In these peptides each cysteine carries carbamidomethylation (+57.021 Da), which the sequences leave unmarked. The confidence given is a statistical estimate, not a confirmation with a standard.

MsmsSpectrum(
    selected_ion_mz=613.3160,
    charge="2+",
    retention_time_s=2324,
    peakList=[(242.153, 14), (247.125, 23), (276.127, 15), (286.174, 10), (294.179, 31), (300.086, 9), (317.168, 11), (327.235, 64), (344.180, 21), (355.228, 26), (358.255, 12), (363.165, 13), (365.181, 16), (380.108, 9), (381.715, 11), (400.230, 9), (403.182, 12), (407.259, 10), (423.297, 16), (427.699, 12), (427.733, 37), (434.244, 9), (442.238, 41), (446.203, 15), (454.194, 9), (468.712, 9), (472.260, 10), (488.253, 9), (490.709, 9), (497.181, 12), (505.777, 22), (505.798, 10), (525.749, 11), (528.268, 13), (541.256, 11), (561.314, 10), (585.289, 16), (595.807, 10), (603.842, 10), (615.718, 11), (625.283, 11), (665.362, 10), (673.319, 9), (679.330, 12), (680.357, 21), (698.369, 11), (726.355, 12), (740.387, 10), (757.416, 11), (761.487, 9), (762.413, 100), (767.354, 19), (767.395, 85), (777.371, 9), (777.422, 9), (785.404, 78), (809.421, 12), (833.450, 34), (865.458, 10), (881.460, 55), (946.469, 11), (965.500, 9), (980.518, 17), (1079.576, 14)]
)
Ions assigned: 247.13 -> y2 +VE | 344.18 -> y3 +P | 528.27 -> y5 +SP | 242.15 -> b3 +IAG | 355.23 -> b4 +L | 698.37 -> b7 +IDD | 785.40 -> b8 +S | 625.28 -> y6-H2O | 680.36 -> b7-H2O | 767.40 -> b8-H2O | 327.24 -> a4 | 294.18 -> internal-PPV
Candidate peptides:
  IAGLIDDSPPVE, very high, 99%
Modified residues: none; Calculated mass: 1224.6238 Da; Share of listed intensity explained: 33%; Cleavages seen: 6 of 11; Source protein: GTPase HflX (hflX, A0A0H3C7H6); Location: 376-387; Organism: Caulobacter vibrioides; Measured neutral mass: 1224.617 Da

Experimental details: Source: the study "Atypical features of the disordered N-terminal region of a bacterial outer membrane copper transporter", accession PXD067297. Biological source: Caulobacter vibrioides NA1000. Experimental condition: strain: NA1000; medium: PYE. Digestion enzyme: trypsin. The instrument used was timsTOF Pro.